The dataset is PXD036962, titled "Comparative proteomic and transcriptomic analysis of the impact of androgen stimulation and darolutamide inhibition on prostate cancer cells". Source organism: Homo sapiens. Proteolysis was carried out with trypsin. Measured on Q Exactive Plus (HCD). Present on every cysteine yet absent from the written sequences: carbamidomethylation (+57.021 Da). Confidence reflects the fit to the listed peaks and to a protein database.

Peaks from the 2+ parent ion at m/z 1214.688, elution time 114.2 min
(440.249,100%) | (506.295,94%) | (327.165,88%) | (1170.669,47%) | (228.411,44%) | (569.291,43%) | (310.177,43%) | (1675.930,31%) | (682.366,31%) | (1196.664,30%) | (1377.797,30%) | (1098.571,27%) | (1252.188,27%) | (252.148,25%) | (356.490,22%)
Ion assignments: 310.177 y2 | 506.295 y4 | 327.165 b3 | 440.249 b4 | 569.291 b5
Matches:
* (fo)-ANLLEIAPHLSAPLPIMLPVYK (confidence 0.40)